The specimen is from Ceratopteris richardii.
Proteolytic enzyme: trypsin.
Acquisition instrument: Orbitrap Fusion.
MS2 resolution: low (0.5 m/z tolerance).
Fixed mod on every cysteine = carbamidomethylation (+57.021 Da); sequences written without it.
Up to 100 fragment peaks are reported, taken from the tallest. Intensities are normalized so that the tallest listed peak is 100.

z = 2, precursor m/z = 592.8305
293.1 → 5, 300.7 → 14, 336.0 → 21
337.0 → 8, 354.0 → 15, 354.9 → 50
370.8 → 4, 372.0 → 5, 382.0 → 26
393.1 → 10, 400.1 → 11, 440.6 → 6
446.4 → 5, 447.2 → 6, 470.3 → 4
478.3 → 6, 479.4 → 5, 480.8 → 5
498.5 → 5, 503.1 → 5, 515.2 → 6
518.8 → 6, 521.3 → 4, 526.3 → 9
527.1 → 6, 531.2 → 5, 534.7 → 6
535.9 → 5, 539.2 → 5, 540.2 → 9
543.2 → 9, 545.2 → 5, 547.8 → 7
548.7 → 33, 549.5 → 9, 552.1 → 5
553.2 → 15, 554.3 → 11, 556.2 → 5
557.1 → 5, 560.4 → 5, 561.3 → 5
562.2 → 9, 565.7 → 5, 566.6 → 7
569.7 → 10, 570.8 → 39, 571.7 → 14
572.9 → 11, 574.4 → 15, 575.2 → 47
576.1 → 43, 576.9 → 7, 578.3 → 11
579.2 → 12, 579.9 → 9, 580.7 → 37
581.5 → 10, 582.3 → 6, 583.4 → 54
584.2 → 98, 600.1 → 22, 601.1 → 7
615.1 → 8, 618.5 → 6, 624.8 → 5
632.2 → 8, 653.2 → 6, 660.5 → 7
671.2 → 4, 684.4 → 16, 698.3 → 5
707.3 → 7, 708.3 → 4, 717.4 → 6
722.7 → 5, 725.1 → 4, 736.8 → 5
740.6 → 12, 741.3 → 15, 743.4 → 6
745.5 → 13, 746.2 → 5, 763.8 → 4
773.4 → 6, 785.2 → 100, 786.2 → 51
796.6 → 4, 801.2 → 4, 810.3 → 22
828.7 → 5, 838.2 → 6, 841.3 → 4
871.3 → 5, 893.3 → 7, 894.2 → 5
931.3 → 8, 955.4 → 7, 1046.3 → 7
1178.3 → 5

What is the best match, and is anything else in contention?
ENGVPLEVISK (probable, 85%); else other (unlikely, 15%)

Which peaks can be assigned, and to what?
785.2: y7 | 583.4: prec-H2O^2 | 786.2: y7 13C | 575.2: y5 | 382.0: b4-H2O | 810.3: a8 | 400.1: b4 | 393.1: y7^2 | 838.2: b8 | 557.1: y5-H2O | 372.0: a4